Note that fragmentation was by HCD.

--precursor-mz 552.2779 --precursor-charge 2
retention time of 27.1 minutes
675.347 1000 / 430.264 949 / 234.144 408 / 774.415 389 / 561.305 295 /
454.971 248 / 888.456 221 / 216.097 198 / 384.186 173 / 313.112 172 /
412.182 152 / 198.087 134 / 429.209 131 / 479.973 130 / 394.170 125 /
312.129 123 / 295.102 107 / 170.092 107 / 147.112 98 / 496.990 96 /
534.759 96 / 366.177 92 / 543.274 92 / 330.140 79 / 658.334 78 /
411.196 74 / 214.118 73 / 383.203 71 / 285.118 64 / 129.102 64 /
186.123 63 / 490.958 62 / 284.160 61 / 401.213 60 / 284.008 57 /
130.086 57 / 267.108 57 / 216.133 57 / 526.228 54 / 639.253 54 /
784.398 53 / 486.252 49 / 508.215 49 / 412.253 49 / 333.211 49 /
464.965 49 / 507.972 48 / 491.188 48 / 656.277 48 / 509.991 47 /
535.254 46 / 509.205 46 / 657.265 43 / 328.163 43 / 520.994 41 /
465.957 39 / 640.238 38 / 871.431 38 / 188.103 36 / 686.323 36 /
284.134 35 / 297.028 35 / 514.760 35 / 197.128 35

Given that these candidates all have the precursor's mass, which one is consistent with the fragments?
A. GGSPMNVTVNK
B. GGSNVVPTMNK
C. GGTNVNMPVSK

Answer: C
Counting the matched b and y ions gives 1 for A, 1 for B and 11 for C.

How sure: secure
Matched peaks: 147.112 is y1 | 234.144 is y2 | 333.211 is y3 | 430.264 is y4 | 561.305 is y5 | 675.347 is y6 | 774.415 is y7 | 888.456 is y8 | 216.097 is b3 | 330.140 is b4 | 429.209 is b5 | 129.102 is y1-H2O | 130.086 is y1-NH3 | 216.133 is y2-H2O | 412.253 is y4-H2O | 871.431 is y8-NH3 | 486.252 is y9-H2O++ | 514.760 is y10-H2O++ | 198.087 is b3-H2O | 312.129 is b4-H2O | 313.112 is b4-NH3 | 411.196 is b5-H2O | 412.182 is b5-NH3 | 526.228 is b6-NH3 | 656.277 is b7-H2O | 657.265 is b7-NH3 | 188.103 is a3 | 401.213 is a5 | 543.274 is precursor-H2O++ | 186.123 is NV-CO internal | 197.128 is PV internal | 214.118 is NV internal | 284.160 is PVS internal | 328.163 is NVN internal